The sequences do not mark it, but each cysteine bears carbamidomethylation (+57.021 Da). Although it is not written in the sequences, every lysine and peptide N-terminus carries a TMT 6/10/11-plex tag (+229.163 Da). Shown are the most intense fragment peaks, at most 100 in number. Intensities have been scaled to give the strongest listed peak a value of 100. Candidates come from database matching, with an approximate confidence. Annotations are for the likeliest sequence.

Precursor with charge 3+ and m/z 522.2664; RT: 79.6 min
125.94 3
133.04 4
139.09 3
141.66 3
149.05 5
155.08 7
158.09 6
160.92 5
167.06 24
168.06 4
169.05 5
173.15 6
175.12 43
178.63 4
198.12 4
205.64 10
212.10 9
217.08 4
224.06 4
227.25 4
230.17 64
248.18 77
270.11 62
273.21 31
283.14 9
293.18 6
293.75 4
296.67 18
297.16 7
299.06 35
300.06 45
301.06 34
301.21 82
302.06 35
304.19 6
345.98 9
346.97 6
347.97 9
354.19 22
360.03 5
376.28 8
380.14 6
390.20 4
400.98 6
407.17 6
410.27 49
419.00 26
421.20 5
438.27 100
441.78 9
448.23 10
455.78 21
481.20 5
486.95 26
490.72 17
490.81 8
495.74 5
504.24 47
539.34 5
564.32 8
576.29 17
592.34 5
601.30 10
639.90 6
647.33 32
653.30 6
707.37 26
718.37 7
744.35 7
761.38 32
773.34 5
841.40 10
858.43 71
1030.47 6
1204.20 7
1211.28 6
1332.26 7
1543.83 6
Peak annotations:
- 175.12: y1 +R
- 448.23: y3 +CL
- 576.29: y4 +Q
- 647.33: y5 +A
- 761.38: y6 +N
- 858.43: y7 +P
- 1030.47: y9 +GD
- 301.21: b1 +A
- 438.27: b2 +H
- 592.34: b4 +PG
- 296.67: b4++
- 707.37: b5 +D
- 354.19: b5++
- 158.09: y1-NH3
- 744.35: y6-NH3
- 841.40: y7-NH3
- 421.20: y7-NH3++
- 273.21: a1
- 410.27: a2
- 155.08: internal PG
- 212.10: internal PN
- 270.11: internal PGD
- 283.14: internal PNA
- 407.17: internal HPGD
- 133.04: Imm-C(cam)
- 230.17: tag ion
ID: AHPGDPNAQCLR, confident, 99%
Monoisotopic mass: 1563.7779 Da
Precursor error: -0.3 ppm
Bonds covered: 10 of 11
Protein match: DDB1- and CUL4-associated factor 15 (DCAF15, Q66K64)
Species: Homo sapiens
Neutral mass: 1563.777 Da

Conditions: Sample source (organism): Homo sapiens. Sample conditions: material: lung tissue; clinical group: never-smoker lung adenocarcinoma without EGFR or ALK alteration; extract: tryptic peptides, high-pH reversed-phase fraction, global proteome; fraction: 21. Digestion: trypsin. The spectra come from Q Exactive, and fragmentation was by HCD.